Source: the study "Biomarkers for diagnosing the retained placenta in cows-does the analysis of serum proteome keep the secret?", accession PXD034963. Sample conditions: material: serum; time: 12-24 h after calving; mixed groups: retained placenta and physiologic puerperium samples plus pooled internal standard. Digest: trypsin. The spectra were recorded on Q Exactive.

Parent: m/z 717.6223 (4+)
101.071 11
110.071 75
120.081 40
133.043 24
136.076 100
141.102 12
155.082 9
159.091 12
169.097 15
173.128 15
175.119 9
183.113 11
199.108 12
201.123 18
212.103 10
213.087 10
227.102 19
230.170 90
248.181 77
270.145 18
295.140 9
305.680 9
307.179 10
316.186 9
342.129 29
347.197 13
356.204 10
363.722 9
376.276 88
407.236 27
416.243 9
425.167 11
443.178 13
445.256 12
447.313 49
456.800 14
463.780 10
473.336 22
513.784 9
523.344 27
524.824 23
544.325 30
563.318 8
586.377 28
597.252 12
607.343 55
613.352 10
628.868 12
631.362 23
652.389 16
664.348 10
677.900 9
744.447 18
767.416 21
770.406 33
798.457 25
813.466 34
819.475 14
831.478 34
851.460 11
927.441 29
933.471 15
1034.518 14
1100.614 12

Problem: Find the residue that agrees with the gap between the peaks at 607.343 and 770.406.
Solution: Gap: 163.063 | Match: tyrosine (Y) | Residue mass: 163.063

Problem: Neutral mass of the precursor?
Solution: The value is 2866.460 Da, the product of (m/z − 1.00728) and 4.

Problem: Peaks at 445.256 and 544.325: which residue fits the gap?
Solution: For a gap of 99.069, the match is valine (V), with residue mass 99.068.

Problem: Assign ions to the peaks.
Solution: 136.076 imm. Y; 230.170 whole tag; 376.276 y1; 607.343 y3; 447.313 y2; 813.466 b6-H2O; 831.478 b6; 770.406 y4; 544.325 b3; 133.043 imm. C(cam); 631.362 b4; 744.447 b5; 933.471 y5; 1034.518 y6; 445.256 b2; 101.071 imm. Q; 613.352 b4-H2O

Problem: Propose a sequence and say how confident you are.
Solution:
  (+229.16)-SQVSLSVSSVTLEDTATYYC(+57.02)AK(+229.16) [0.99]

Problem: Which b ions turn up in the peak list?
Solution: b2, b3, b4, b5 and b6.

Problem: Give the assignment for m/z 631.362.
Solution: The peak at m/z 631.362 is b4: the first 4 residues (SQVS), charge 1+.

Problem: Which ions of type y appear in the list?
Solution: y1, y2, y3, y4, y5 and y6.